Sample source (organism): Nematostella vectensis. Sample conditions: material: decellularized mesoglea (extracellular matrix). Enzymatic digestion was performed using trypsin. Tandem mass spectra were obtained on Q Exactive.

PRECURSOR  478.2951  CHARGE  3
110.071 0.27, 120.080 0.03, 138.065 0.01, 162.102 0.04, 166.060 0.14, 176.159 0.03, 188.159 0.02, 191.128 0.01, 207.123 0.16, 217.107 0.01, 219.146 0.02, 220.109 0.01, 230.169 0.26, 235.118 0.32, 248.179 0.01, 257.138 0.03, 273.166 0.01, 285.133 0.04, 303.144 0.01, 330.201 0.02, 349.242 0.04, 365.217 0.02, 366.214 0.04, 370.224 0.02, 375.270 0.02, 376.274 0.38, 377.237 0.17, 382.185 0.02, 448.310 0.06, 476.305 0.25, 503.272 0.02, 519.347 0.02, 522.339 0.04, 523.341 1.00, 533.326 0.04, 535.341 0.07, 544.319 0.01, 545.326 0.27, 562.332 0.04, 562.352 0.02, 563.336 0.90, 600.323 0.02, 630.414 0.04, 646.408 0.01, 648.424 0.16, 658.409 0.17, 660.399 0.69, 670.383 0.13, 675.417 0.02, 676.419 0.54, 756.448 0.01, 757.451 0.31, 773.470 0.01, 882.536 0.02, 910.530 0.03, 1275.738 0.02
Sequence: [TMT6plex]-FVSIPHFK[TMT6plex]
Probability correct: 99%
Other candidates: none in contention
Intensity explained: 87%
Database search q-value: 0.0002
Protein match: Zinc finger ZPR1-type domain-containing protein (NEMVEDRAFT_v1g186301, A7S6J5)
Protein positions: 255-262
Organism: Nematostella vectensis
Residues the ladder does not order: none
Peak assignments:
m/z 523.34: y2
m/z 563.34: b3
m/z 660.40: y3
m/z 676.42: b4
m/z 376.27: y1
m/z 235.12: PH internal
m/z 757.45: y4
m/z 110.07: immonium H
m/z 545.33: b3-H2O
m/z 230.17: whole tag
m/z 476.31: b2
m/z 658.41: b4-H2O
m/z 377.24: b1
m/z 207.12: PH-CO internal
m/z 648.42: a4
m/z 535.34: a3
m/z 448.31: a2
m/z 285.13: HF internal
m/z 349.24: a1
m/z 910.53: b6
m/z 120.08: immonium F
m/z 257.14: HF-CO internal
m/z 882.54: a6
m/z 382.19: PHF internal
m/z 773.47: b5